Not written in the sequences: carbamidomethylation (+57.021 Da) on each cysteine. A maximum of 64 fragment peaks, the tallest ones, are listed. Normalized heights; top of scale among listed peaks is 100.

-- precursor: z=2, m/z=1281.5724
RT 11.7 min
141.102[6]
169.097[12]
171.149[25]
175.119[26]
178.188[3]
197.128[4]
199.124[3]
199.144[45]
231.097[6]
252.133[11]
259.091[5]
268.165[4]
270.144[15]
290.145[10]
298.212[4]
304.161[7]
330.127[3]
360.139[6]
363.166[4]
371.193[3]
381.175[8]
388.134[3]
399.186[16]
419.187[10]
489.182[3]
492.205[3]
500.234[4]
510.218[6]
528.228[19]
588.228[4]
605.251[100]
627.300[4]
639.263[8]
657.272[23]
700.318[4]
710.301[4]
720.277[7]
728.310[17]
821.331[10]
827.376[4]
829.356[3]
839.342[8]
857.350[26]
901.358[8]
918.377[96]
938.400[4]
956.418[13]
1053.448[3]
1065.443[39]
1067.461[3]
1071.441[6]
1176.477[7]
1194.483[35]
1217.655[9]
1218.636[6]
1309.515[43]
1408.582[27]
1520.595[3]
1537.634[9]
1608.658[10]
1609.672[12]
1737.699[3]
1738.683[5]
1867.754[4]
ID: VVVPATEEEAEVDEFPTDGEEDR
Certainty: 99%
Modifications: none; Bonds covered: 16 of 22; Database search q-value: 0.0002; Observed mass: 2561.130 Da
Peak identities:
- 175.119: y1
- 290.145: y2
- 419.187: y3
- 605.251: y5
- 720.277: y6
- 821.331: y7
- 918.377: y8
- 1065.443: y9
- 1194.483: y10
- 1309.515: y11
- 1408.582: y12
- 1537.634: y13
- 1608.658: y14
- 1737.699: y15
- 199.144: b2
- 298.212: b3
- 588.228: y5-NH3
- 901.358: y8-NH3
- 1176.477: y10-H2O
- 1520.595: y13-NH3
- 171.149: a2
- 141.102: internal PA-CO
- 169.097: internal PA
- 197.128: internal VP
- 231.097: internal TE
- 252.133: internal PAT-H2O
- 259.091: internal EE
- 268.165: internal VPA
- 270.144: internal PAT
- 330.127: internal EEA
- 360.139: internal TEE
- 388.134: internal EEE
- 399.186: internal PATE
- 489.182: internal TEEE
- 528.228: internal PATEE
- 657.272: internal PATEEE
- 1609.672: y14 13C

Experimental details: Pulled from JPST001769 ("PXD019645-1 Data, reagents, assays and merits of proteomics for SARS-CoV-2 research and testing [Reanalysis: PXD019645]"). Peptides were generated by digestion with trypsin. Instrument: Orbitrap Fusion Lumos.